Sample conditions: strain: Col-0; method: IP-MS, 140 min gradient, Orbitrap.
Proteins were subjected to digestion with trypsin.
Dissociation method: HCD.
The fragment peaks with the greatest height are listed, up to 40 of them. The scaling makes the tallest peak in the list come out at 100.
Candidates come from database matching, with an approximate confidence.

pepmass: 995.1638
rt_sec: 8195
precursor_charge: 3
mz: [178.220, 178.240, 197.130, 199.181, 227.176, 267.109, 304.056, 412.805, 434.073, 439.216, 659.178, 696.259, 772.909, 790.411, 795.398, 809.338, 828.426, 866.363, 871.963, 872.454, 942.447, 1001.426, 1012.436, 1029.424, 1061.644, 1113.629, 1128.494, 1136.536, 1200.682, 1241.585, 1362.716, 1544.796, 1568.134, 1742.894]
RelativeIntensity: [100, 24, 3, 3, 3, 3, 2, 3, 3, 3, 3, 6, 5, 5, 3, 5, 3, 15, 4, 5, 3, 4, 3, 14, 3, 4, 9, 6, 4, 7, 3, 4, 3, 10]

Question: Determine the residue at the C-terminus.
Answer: K (lysine).

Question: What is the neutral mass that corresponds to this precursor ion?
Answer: Applying (m/z − 1.00728) × 3 yields 2982.470 Da.

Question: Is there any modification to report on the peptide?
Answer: Yes, the peptide has carbamidomethylation on H18.

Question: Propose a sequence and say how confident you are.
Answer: HEDAENIGYVIPTPVIVH[Carbamidomethyl]FIQDYEK
P(correct): 0.90
Other contenders: none close

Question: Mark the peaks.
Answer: {"b8": 866.36, "b9": 1029.42, "y14": 1742.89, "b10": 1128.49, "b11": 1241.59, "y8": 1136.54, "b6": 696.26, "y12^2": 772.91, "b7": 809.34, "y14^2": 871.96, "y12": 1544.80, "a9": 1001.43, "b2": 267.11, "y6": 795.40, "y7": 942.45, "y3": 439.22}

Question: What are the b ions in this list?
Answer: b2, b6, b7, b8, b9, b10 and b11.